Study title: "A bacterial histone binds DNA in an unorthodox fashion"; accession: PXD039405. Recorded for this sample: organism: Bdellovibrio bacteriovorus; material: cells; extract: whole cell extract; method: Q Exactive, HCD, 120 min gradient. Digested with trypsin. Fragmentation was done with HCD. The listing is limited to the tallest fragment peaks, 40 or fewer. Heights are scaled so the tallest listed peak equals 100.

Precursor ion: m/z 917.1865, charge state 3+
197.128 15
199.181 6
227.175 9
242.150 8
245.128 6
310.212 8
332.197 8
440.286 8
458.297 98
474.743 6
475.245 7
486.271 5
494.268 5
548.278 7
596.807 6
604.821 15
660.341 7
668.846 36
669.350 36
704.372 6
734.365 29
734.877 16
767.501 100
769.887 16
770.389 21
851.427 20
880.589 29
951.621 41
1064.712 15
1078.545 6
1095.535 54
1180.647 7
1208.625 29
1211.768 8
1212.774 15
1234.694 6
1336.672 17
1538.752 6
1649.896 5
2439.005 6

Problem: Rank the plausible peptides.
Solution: SLGVHLDEPFIQMAFLALPVIPTLK
ID confidence: 0.99
Runners-up: none in contention

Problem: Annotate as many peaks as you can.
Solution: 767.501 y7 | 458.297 y4 | 1095.535 b10 | 951.621 y9 | 669.350 b12^2 13C | 668.846 b12^2 | 880.589 y8 | 1208.625 b11 | 734.365 b13^2 | 770.389 b14^2 13C | 851.427 b8 | 1336.672 b12 | 769.887 b14^2 | 197.128 internal-PV | 604.821 b11^2 | 1064.712 y10 | 242.150 internal-IQ | 440.286 y4-H2O | 332.197 internal-AFL | 1211.768 y11 | 310.212 internal-LPV | 475.245 b9^2 13C | 548.278 b10^2 | 660.341 b12-NH3^2 | 704.372 b7-H2O | 474.743 b9^2 | 1538.752 b14 | 245.128 internal-PF | 486.271 internal-PFIQ | 494.268 b5

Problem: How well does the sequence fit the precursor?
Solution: With a calculated m/z of 917.1836, the error comes to +3.2 ppm.